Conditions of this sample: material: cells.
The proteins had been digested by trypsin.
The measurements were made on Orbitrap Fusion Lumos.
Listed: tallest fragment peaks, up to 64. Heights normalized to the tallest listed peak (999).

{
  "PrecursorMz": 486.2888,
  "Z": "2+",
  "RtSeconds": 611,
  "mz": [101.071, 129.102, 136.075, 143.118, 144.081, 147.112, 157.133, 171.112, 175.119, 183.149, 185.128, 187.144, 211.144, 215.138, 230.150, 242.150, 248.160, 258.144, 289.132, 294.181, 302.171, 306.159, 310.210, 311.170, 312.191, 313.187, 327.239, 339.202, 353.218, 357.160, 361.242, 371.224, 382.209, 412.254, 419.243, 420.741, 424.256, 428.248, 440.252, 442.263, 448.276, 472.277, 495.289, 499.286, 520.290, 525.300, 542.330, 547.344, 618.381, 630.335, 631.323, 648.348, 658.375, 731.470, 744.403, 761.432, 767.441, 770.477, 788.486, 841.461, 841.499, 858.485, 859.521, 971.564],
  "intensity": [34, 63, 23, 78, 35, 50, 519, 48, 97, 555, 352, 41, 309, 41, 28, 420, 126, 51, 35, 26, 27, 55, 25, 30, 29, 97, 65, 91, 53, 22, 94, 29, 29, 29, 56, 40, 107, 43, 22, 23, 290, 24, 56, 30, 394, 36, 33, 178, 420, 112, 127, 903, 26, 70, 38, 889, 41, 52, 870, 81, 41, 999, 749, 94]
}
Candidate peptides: {"LPLQTIMR": "99%"}
PTMs: none
Formula: C43H78N12O11S
Precursor mass error: -0.3 ppm
Explained intensity: 52%
Cleavages seen: 7 of 7
Precursor neutral mass: 970.563 Da
Fragment matches: 101.071 [imm(Q)], 175.119 [y1], 183.149 [a2], 187.144 [int(TI-CO)], 211.144 [b2], 215.138 [int(TI)], 242.150 [int(LQ)], 289.132 [y2-NH3], 306.159 [y2], 339.202 [int(PLQ)], 419.243 [y3], 420.741 [y7-H2O(2+)], 440.252 [int(PLQT)], 520.290 [y4], 630.335 [y5-H2O], 631.323 [y5-NH3], 648.348 [y5], 744.403 [y6-NH3], 761.432 [y6], 841.461 [y7-NH3], 858.485 [y7], 971.564 [precursor]